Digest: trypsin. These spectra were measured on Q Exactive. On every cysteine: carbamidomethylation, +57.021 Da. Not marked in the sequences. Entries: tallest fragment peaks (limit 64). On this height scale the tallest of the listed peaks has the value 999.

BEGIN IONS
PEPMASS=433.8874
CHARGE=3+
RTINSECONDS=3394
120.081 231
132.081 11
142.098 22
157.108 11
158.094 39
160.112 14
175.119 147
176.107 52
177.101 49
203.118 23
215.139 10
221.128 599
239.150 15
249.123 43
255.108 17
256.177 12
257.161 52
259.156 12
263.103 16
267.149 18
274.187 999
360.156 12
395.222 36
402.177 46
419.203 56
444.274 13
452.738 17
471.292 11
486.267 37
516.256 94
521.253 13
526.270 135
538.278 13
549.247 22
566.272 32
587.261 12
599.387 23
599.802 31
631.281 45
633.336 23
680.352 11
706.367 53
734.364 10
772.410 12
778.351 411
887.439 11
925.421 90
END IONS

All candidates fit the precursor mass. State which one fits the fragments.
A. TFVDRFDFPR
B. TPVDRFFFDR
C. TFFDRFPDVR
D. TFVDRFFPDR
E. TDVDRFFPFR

C, peptide TFFDRFPDVR. Ion types: b and y; matched: 4 for A, 3 for B, 9 for C, 4 for D and 4 for E.

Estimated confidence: near certain
Identified fragments: 120.081 (Imm-F), 157.108 (y1-H2O), 158.094 (y1-NH3), 175.119 (y1), 221.128 (a2), 249.123 (b2), 256.177 (y2-H2O), 257.161 (y2-NH3), 263.103 (internal FD), 274.187 (y2), 360.156 (internal FPD), 395.222 (y6²⁺), 419.203 (internal FDR), 452.738 (y7²⁺), 486.267 (y4), 516.256 (internal DRFP), 526.270 (y8²⁺), 566.272 (internal FFDR), 599.802 (y9²⁺), 633.336 (y5), 772.410 (y6-NH3), 887.439 (y7-NH3)